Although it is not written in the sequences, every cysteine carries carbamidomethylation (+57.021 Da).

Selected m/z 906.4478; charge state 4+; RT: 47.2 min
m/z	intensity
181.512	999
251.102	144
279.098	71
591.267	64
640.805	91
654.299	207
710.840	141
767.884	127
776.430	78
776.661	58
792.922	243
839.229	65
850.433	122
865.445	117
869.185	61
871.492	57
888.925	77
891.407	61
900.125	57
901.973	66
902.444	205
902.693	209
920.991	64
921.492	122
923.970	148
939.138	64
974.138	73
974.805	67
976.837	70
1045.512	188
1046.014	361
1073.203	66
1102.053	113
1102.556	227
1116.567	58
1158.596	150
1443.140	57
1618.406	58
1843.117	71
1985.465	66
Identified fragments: {"776.43": "y8", "792.92": "y15++", "850.43": "y16++", "923.97": "y17++", "1045.51": "y19++", "1102.05": "y20++", "1158.60": "y21++", "279.10": "b2", "654.30": "b11++", "710.84": "b12++", "888.93": "b15++", "251.10": "a2", "1046.01": "y19++ iso1", "1102.56": "y20++ iso1"}
ID: DYTYDHKGEVVILNEFDPDRTPLEALSGPGFK [90%]
Molecular formula: C164H244N40O53
Precursor mass error: -0.2 ppm
Share of listed intensity explained: 43%
Source protein: Uncharacterized protein (CHLRE_14g630200v5, A0A2K3CYM6)
Protein's organism: Chlamydomonas reinhardtii
Neutral mass: 3621.762 Da
Stretches of unproven order: D1-Y2, T3-V11, N14-E15, P18-E24, A25-K32

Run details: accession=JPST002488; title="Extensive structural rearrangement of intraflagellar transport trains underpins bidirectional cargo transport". Organism(s): Chlamydomonas reinhardtii. Deciliated cilia cross-linked in situ with 1 mM DSSO, acetone precipitated, reduced, alkylated, digested with trypsin/LysC, C18 desalted, fractionated by Superdex 30 size exclusion chromatography; Orbitrap Eclipse LC-MS with FAIMS at several compensation voltages. Conditions of this sample: strain: CC-4422 (dhc1b-3, mt+); genotype: dhc1b-3 temperature-sensitive dynein-2 heavy chain mutant; material: cilia; treatment: 34 °C for 10 hours, in situ DSSO cross-linking; medium: Tris-acetate-phosphate (TAP); extract: DSSO cross-linked peptides, size exclusion chromatography fraction; fraction: SEC A4. enzyme=trypsin. Instrument used: Orbitrap Eclipse.